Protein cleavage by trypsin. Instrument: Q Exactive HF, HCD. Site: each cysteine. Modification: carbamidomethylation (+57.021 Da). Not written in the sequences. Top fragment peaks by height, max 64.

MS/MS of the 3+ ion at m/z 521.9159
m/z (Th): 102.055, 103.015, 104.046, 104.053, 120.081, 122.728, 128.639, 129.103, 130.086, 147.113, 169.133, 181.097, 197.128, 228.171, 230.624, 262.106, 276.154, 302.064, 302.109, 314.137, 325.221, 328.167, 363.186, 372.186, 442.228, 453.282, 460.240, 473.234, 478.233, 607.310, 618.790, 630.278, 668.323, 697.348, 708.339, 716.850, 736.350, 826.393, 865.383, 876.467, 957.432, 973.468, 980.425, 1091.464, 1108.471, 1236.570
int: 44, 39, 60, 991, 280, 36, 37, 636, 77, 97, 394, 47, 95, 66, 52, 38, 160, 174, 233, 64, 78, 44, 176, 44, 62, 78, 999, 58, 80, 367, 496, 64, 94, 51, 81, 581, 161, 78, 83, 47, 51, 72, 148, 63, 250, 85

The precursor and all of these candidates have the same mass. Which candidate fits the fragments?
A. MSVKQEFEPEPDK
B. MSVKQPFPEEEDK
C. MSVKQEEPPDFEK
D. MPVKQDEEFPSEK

D

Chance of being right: 0.99
Interpreted peaks:
102.06	Imm-E
104.05	Imm-M
120.08	Imm-F
129.10	y1-H2O
130.09	y1-NH3
147.11	y1
169.13	internal PV-CO
197.13	internal PV
228.17	internal VK
230.62	y4^2
276.15	y2
314.14	internal PSE
325.22	internal PVK
328.17	b3
363.19	y3
372.19	internal KQD
442.23	y4-H2O
453.28	internal PVKQ
460.24	y4
478.23	y12^3
607.31	y5
618.79	y10^2
668.32	y11^2
697.35	internal PVKQDE
708.34	y12-NH3^2
716.85	y12^2
736.35	y6
865.38	y7
957.43	b8
980.43	y8
1091.46	y9-NH3
1108.47	y9
1236.57	y10